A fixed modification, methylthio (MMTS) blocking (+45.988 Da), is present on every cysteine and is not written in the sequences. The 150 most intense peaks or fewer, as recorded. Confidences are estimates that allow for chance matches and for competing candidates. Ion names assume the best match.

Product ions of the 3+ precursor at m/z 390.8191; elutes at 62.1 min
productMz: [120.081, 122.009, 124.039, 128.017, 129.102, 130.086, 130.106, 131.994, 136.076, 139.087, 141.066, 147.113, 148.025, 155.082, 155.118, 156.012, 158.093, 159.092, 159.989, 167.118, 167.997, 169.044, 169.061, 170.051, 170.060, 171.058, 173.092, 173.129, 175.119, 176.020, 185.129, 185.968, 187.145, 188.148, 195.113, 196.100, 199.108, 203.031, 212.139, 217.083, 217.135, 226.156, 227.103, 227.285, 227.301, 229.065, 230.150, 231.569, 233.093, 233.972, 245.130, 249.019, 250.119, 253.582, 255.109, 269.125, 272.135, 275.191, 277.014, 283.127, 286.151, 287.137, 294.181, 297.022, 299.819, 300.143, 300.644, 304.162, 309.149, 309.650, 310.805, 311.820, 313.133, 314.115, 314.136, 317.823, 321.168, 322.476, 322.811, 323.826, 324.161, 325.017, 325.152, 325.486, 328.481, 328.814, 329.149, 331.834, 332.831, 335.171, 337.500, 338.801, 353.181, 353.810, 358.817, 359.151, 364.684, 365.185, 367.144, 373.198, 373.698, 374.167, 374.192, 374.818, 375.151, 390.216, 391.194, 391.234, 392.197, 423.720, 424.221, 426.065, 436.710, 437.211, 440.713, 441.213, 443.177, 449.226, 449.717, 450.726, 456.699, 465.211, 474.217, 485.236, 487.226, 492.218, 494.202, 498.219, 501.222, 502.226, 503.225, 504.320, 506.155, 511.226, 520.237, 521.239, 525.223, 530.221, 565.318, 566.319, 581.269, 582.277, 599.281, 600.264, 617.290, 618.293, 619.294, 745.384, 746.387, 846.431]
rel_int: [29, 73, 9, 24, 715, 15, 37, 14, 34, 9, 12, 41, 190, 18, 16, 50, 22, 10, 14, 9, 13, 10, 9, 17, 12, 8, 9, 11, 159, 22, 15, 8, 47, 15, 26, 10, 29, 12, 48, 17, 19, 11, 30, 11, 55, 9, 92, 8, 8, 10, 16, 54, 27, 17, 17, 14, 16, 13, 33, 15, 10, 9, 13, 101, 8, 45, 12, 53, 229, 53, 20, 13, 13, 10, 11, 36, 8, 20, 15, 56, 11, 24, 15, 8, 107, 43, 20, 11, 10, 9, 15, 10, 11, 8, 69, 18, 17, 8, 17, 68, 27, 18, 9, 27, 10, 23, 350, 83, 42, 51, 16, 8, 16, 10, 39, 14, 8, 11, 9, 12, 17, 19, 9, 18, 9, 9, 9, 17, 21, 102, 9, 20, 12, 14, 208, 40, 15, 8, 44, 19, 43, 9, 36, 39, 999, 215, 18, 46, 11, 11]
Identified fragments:
617.290 → y5
309.149 → y5++
618.293 → y5 13C
520.237 → y4
148.025 → a1
175.119 → y1
502.226 → y4-H2O
297.022 → a2
230.150 → int TK
373.198 → y6++
304.162 → y2
309.650 → y5++ 13C
423.720 → y7++
212.139 → int TK-H2O
745.384 → y6
300.143 → y5-H2O++
521.239 → y4 13C
600.264 → y5-NH3
599.281 → y5-H2O
227.103 → int PE
199.108 → int PE-CO
373.698 → y6++ 13C
325.017 → b2
176.020 → b1
158.093 → y1-NH3
619.294 → y5 13C2
374.167 → y3-NH3
217.083 → int ES
364.684 → y6-NH3++
498.219 → y8++
424.221 → y7++ 13C
300.644 → y5-H2O++ 13C
314.136 → int PES
746.387 → y6 13C
226.156 → int KP
846.431 → y7
286.151 → y2-H2O
196.100 → y3++
503.225 → y4-H2O 13C
287.137 → y2-NH3
443.177 → int PESE
365.185 → y6-NH3++ 13C
426.065 → b3
First choice: [+26.0157]-CCTKPESER, 0.90
Mods: an acetaldehyde adduct on the N-terminus
Calculated monoisotopic mass: 1169.4338 Da
Share of listed intensity explained: 49%
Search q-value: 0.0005
Measured neutral mass: 1169.435 Da
Order not shown by the fragments: none

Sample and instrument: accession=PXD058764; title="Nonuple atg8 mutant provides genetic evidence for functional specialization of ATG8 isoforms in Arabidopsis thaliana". Species: Arabidopsis thaliana. Experimental condition: strain: Col-0; material: seedlings, 7-day-old; extract: streptavidin pull-down of biotinylated proteins, on-bead trypsin digest. Enzyme used for proteolysis: trypsin. Precursors were fragmented using HCD; instrument: Orbitrap Exploris 480.